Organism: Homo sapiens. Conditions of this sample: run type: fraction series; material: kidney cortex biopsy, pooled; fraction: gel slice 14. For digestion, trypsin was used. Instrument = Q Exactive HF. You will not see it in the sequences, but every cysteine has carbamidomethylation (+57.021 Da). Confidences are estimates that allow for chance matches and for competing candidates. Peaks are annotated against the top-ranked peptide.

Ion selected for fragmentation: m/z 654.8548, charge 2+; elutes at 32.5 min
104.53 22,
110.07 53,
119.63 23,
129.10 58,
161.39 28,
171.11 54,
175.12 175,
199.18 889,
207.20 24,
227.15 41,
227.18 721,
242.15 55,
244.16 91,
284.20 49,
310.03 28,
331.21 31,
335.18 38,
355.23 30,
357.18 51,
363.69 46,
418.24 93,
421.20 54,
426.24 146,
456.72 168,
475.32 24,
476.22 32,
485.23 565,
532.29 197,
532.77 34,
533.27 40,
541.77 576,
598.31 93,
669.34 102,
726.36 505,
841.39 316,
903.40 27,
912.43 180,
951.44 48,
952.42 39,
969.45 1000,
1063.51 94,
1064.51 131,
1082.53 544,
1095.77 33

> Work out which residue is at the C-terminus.
Residue: arginine (R).

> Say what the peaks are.
| m/z | ion |
|---|---|
| 110.07 | imm(H) |
| 171.11 | int. IG |
| 175.12 | y1 |
| 199.18 | a2 |
| 227.18 | b2 |
| 242.15 | int. IGA |
| 284.20 | int. LIG |
| 331.21 | y3 |
| 335.18 | y6++ |
| 355.23 | int. LIGA |
| 357.18 | int. IGAD |
| 363.69 | y7++ |
| 418.24 | y4 |
| 421.20 | y8++ |
| 456.72 | y9++ |
| 476.22 | y10-H2O++ |
| 485.23 | y10++ |
| 532.29 | y5 |
| 541.77 | y11++ |
| 598.31 | y12++ |
| 669.34 | y6 |
| 726.36 | y7 |
| 841.39 | y8 |
| 912.43 | y9 |
| 951.44 | y10-H2O |
| 952.42 | y10-NH3 |
| 969.45 | y10 |
| 1082.53 | y11 |

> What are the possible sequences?
1. LLIGADGHNSGVR [99%]